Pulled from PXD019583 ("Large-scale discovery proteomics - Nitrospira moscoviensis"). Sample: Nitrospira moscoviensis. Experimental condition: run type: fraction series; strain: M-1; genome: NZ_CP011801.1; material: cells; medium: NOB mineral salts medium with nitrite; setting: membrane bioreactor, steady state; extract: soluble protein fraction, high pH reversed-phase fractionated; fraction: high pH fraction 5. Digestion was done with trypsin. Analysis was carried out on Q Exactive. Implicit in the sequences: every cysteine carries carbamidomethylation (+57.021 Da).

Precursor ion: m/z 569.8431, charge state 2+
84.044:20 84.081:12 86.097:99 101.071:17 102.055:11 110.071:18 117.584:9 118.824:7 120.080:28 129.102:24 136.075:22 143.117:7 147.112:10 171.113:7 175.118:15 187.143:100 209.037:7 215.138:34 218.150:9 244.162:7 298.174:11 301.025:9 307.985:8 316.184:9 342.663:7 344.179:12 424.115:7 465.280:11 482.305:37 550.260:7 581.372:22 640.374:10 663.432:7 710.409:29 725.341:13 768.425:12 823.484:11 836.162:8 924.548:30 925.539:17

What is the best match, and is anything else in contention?
TITIEVPPLR
Confidence in the match: firm, 99%
Alternative assignments: -

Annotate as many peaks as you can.
- imm(E-H2O), 84.044
- imm(L/I), 86.097
- imm(E), 102.055
- y1, 175.118
- a2, 187.143
- b2, 215.138
- b3-H2O, 298.174
- b3, 316.184
- int(TIE), 344.179
- y4-NH3, 465.280
- y4, 482.305
- y5, 581.372
- y6, 710.409
- y8, 924.548

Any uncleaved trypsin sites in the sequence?
No.